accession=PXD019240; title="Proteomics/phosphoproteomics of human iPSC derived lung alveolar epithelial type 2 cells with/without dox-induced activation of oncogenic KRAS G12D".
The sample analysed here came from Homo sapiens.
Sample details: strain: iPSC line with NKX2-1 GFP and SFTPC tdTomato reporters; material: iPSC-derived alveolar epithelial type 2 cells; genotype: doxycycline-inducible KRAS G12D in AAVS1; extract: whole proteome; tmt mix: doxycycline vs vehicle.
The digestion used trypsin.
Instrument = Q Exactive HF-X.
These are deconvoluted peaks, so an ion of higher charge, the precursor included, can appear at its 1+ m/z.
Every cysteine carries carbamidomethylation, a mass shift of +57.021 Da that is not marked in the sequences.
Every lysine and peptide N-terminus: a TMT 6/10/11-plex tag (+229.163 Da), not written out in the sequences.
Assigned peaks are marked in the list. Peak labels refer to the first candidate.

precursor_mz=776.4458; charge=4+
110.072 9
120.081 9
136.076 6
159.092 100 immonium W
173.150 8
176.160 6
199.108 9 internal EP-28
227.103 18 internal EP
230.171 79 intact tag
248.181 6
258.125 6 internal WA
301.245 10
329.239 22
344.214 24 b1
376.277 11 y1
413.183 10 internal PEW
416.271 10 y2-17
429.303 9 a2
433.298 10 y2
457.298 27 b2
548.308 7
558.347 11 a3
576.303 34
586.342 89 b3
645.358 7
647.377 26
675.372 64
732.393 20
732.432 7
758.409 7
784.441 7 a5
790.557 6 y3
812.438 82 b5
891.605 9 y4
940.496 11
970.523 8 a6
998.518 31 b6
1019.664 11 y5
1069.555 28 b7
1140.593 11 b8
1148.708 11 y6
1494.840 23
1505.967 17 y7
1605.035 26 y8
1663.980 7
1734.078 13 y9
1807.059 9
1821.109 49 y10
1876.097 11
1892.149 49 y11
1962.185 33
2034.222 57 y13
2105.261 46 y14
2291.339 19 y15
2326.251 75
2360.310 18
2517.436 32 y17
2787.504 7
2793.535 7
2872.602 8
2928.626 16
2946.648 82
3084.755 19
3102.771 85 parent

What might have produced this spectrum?
NLEPEWAAAASEVKEQTKGK (99%)

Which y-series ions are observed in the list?
y1, y2, y3, y4, y5, y6, y7, y8, y9, y10, y11, y13, y14, y15 and y17.

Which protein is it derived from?
Protein disulfide-isomerase A6 (PDIA6, Q15084), residues 195 to 214.